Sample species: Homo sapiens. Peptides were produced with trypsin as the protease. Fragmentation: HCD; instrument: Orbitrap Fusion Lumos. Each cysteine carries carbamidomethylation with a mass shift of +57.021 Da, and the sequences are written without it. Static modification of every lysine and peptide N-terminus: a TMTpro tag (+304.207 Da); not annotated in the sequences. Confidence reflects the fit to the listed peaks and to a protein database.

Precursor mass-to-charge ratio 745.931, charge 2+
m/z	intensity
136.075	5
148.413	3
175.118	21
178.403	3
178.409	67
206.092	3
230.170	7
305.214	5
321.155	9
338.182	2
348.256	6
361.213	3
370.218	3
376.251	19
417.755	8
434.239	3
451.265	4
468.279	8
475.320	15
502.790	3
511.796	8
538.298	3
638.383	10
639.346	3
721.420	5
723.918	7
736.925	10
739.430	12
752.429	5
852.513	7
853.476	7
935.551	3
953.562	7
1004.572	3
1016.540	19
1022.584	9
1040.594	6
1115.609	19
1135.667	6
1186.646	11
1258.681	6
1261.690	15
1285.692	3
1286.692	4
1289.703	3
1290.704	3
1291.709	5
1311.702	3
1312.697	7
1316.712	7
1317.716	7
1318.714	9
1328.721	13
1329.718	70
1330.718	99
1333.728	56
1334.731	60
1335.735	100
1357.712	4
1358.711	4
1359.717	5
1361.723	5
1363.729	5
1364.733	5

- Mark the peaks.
  175.12 (y1 +R), 338.18 (y2 +Y), 451.27 (y3 +L), 538.30 (y4 +S), 639.35 (y5 +T), 752.43 (y6 +L), 853.48 (y7 +T), 1016.54 (y8 +Y), 1115.61 (y9 +V), 376.25 (b1 +A), 475.32 (b2 +V), 638.38 (b3 +Y), 739.43 (b4 +T), 852.51 (b5 +L), 953.56 (b6 +T), 1040.59 (b7 +S), 321.16 (y2-NH3), 434.24 (y3-NH3), 721.42 (b4-H2O), 935.55 (b6-H2O), 1022.58 (b7-H2O), 1135.67 (b8-H2O), 348.26 (a1), 736.93 (parent-H2O++), 136.08 (immonium Y), 305.21 (intact tag)

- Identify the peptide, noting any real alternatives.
  AVYTLTSLYR, 99%

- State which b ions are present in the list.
  b1, b2, b3, b4, b5, b6 and b7.

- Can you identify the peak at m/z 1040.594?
  m/z 1040.594, ion b7, the first 7 residues (AVYTLTS), charge 1+.